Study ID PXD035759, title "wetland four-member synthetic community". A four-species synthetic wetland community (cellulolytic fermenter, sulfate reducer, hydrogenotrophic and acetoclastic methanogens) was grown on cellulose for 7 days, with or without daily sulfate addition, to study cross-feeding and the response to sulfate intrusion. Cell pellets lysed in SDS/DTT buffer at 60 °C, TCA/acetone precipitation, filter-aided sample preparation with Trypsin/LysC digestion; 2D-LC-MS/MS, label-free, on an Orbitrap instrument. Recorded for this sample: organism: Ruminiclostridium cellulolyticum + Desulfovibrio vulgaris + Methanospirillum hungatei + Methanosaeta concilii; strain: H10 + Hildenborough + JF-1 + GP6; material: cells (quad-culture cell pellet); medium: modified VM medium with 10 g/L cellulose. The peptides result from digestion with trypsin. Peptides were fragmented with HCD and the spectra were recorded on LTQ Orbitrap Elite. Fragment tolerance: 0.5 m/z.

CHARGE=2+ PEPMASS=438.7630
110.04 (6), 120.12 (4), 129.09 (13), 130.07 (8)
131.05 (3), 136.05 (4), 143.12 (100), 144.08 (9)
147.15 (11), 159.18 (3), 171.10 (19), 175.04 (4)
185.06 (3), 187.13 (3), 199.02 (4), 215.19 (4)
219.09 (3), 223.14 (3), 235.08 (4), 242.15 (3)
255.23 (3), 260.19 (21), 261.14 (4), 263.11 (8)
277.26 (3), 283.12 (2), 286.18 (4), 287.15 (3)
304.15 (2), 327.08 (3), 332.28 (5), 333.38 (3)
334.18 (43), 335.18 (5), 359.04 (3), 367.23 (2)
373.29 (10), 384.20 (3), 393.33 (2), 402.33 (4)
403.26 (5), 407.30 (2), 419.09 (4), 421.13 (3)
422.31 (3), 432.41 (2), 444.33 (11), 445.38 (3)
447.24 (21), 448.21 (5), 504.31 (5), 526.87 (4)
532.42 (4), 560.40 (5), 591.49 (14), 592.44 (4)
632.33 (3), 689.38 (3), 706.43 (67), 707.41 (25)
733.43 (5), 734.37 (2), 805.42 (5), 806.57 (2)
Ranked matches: {"AVDFALLK": "70%", "AVDFAILK": "30%"}
Neutral mass: 875.511 Da
Ion assignments (top candidate):
a2	143.12
y6	706.43
y6 13C	707.41
y2	260.19
b2	171.10
y5	591.49
y1-H2O	129.09
y1	147.15
y4	444.33
y3	373.29
y7	805.42
b5	504.31
F immonium	120.12
y5 13C	592.44
b3	286.18
y6-NH3	689.38
y2-H2O	242.15
y4 13C	445.38
y7 13C	806.57